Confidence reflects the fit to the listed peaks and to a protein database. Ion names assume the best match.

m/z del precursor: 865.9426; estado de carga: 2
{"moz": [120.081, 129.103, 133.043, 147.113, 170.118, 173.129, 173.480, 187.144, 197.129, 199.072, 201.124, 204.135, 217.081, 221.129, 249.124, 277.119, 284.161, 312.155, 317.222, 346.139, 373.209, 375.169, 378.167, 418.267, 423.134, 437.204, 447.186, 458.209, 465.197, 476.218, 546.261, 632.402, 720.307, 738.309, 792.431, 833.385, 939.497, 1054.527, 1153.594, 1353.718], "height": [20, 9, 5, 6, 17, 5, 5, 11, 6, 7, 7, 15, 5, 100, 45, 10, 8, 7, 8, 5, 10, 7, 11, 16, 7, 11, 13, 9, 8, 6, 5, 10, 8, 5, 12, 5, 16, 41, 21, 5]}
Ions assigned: 147.113 = y1; 204.135 = y2; 317.222 = y3; 418.267 = y4; 632.402 = y5; 792.431 = y6; 939.497 = y7; 1054.527 = y8; 1153.594 = y9; 1353.718 = y11; 249.124 = b2; 378.167 = b3; 465.197 = b4; 129.103 = y1-H2O; 447.186 = b4-H2O; 221.129 = a2; 437.204 = a4; 173.129 = internal SL-CO; 199.072 = internal ES-H2O; 201.124 = internal SL; 217.081 = internal ES; 277.119 = internal FE; 375.169 = internal C(+57.02)K(+86.04); 423.134 = internal DFC(+57.02); 458.209 = internal C(+57.02)K(+86.04)T-H2O; 476.218 = internal C(+57.02)K(+86.04)T; 120.081 = imm. F; 133.043 = imm. C(cam)
Potential peptides:
1) TFESLVDFC(+57.02)K(+86.04)TLGK [probable, 90%]
Modified residues: carbamidomethylation on C9 and hydroxyisobutyrylation on K10; Chemical formula: C78H123N17O25S; Precursor mass error: +6.3 ppm; Cleavages seen: 12 of 13; Protein match: Hydroxyacyl-coenzyme A dehydrogenase, mitochondrial (Hadh, Q61425); Location: 193-206; Neutral mass: 1729.871 Da; Order not shown by the fragments: T1-F2

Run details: Sample origin: Mus musculus. Proteolytic enzyme: trypsin. MS2 spectra: HCD, acquired on Q Exactive Plus.